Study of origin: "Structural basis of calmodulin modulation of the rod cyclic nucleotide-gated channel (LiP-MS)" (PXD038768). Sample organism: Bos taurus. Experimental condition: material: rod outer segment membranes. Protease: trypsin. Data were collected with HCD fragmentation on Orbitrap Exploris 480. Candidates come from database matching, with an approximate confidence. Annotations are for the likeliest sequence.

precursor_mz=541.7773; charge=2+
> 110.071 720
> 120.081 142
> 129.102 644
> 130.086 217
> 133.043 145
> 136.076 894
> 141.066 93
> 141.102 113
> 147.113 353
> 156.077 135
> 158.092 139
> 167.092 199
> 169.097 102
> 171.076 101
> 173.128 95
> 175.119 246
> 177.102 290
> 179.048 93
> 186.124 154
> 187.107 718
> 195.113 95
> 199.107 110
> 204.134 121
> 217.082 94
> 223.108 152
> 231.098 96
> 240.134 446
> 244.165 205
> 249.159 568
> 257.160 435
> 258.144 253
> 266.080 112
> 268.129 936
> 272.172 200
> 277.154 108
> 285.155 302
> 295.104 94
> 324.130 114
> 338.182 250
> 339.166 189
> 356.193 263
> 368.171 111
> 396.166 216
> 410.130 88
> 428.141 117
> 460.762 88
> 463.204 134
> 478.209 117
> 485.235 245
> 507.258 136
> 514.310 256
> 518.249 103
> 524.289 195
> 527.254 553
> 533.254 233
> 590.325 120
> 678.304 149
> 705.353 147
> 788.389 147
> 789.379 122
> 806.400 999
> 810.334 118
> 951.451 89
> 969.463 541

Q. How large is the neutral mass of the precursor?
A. 1081.540 Da, from (m/z − 1.00728) × 2.

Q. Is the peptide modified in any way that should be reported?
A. None.

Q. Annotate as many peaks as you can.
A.
y1+ 147.11
y2+ 204.13
y5+ 590.33
y6+ 705.35
y7+ 806.40
y8+ 969.46
y8++ 485.24
b2+ 277.15
y1-H2O+ 129.10
y1-NH3+ 130.09
y2-H2O+ 186.12
y2-NH3+ 187.11
y7-H2O+ 788.39
y7-NH3+ 789.38
y8-H2O+ 951.45
a2+ 249.16
immonium Y 136.08

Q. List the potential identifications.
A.
1) LYTDRETGK	confident

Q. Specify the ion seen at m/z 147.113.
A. m/z 147.113 is assigned as y1+, that is, the last residue (K), charge 1+.